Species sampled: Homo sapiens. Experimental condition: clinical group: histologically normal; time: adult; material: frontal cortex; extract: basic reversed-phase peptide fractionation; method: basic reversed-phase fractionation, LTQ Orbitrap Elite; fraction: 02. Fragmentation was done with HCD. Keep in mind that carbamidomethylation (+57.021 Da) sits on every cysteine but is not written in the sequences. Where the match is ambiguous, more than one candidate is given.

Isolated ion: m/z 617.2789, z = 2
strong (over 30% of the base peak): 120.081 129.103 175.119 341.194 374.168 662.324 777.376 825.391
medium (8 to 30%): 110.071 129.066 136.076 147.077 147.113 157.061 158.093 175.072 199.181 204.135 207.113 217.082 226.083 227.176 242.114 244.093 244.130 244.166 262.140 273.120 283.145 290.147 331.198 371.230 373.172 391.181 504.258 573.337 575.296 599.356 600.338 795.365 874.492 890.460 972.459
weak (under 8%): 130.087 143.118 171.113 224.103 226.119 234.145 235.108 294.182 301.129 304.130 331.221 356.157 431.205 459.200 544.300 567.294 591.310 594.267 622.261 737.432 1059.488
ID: SSSFYSAYHGK (prob. 99%)
PTMs: none
Chemical formula: C56H76N14O18
Protein's organism: Homo sapiens
Neutral mass: 1232.543 Da
Peak identities: y1+ (147.113); y2+ (204.135); y3+ (341.194); y4+ (504.258); y5+ (575.296); y6+ (662.324); y7+ (825.391); y8+ (972.459); y9+ (1059.488); b2+ (175.072); y1-H2O+ (129.103); y1-NH3+ (130.087); b2-H2O+ (157.061); b3-H2O+ (244.093); a2+ (147.077); SAYH internal (459.200); imm(H) (110.071); imm(F) (120.081); imm(Y) (136.076)